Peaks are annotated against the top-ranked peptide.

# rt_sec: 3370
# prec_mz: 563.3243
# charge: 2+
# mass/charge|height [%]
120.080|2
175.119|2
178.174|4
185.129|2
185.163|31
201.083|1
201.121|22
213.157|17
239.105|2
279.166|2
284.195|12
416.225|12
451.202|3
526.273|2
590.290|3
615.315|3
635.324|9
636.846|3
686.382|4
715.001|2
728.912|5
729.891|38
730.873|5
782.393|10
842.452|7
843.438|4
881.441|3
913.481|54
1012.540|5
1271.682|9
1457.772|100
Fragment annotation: immonium F at 120.08 | a2 at 185.16 | b2 at 213.16 | y2 at 279.17 | b3 at 284.20 | y3 at 416.23 | internal NAQH at 451.20 | y4-H2O at 526.27 | y5 at 615.32 | y7 at 842.45 | y8 at 913.48 | y9 at 1012.54
Proposed peptide: IVALNAQHFL (confidence 99%)
Modifications: none; Mass error: -0.2 ppm; Share of listed intensity explained: 40%; Backbone bonds with an ion: 6 of 9; From protein: rRNA 2'-O-methyltransferase fibrillarin (Fib, Q9W1V3); Organism: Drosophila melanogaster; Precursor neutral mass: 1124.634 Da

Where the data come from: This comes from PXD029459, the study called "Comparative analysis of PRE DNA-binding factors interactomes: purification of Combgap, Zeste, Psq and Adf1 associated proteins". The biological source of the sample is Drosophila melanogaster. Sample details: strain: S2 cells; material: nuclear extract; extract: immunoprecipitation eluate. Protein cleavage by trypsin. The mass spectrometer used for acquisition was Orbitrap Fusion Lumos.